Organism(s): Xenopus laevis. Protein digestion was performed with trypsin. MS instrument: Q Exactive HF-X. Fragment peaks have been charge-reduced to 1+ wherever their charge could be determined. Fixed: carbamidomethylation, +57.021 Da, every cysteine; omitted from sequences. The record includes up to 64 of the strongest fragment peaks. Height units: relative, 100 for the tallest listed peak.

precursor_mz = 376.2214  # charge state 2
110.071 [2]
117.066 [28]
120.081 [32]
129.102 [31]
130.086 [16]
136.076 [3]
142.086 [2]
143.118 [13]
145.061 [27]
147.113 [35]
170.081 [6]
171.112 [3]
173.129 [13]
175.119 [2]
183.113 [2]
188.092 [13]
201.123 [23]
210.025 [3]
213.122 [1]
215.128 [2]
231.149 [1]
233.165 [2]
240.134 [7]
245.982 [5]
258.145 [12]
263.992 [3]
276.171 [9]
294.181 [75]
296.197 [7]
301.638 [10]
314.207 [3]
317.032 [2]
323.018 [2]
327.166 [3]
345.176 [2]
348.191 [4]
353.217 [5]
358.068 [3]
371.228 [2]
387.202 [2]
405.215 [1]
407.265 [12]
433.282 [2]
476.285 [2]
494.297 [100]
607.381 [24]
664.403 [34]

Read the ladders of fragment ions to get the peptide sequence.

A precursor at m/z 376.2214 with charge 2+ means a neutral mass of 750.428 Da.

Start at 19.018 (water plus a proton) and follow the y series from the C-terminus:
y1 147.113: +128.095 = K
y2 294.181: +147.068 = F
y3 407.265: +113.084 = L/I
y4 494.297: +87.032 = S
y5 607.381: +113.084 = L/I
y6 664.403: +57.022 = G
Gap from the last y ion to MH+: 87.03 = S

b series read N-terminus first; origin at a proton (1.007):
b2 145.061: +144.054 = tentatively G + S, order unknown
b3 258.145: +113.084 = L/I
b4 345.176: +87.031 = S
From the last b ion up to MH+ less water: 388.25 = a gap, not read here

SGISLFK is the matched peptide, and its calculated mass is 750.428 Da. The steps do not tell L from I, so the letters chosen there are not shown by the ladders.

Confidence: 0.99
Peaks accounted for:
ion	m/z
y4	494.297
y2	294.181
y1	147.113
y6	664.403
F immonium	120.081
y1-H2O	129.102
a2	117.066
b2	145.061
y5	607.381
int(IS)	201.123
y1-NH3	130.086
int(GI-CO)	143.118
int(IS-CO)	173.129
b3	258.145
y3	407.265
y2-H2O	276.171
int(ISL-H2O)	296.197
b3-H2O	240.134
int(SLF)	348.191
int(ISL)	314.207
b4-H2O	327.166
int(GI)	171.112
b4	345.176
int(IS-H2O)	183.113
y4-H2O	476.285
int(GISL)	371.228